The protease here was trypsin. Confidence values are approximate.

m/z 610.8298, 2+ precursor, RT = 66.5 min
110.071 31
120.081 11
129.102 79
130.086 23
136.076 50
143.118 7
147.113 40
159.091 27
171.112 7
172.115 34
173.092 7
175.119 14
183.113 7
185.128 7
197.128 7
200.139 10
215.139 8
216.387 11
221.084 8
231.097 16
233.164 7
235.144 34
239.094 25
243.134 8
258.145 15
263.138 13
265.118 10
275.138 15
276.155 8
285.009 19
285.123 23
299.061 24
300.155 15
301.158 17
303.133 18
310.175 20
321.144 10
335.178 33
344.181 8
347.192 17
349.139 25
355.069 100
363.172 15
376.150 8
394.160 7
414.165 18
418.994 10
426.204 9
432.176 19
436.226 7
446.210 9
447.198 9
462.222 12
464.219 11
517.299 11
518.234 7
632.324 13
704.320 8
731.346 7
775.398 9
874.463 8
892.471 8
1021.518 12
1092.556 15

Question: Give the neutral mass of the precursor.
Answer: 1219.645 Da, obtained as 2 × (m/z − 1.00728).

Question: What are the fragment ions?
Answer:
- 147.113: y1
- 276.155: y2
- 347.192: y3
- 517.299: y5
- 632.324: y6
- 892.471: y8
- 1021.518: y9
- 1092.556: y10
- 200.139: b2
- 775.398: b7
- 874.463: b8
- 129.102: y1-H2O
- 130.086: y1-NH3
- 258.145: y2-H2O
- 183.113: b2-NH3
- 120.081: imm(F)

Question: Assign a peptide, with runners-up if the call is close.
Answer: KAEFIDAVAEK (99%)

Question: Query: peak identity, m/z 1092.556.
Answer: Ion y10 is the peak at m/z 1092.556: the last 10 residues (AEFIDAVAEK), charge 1+.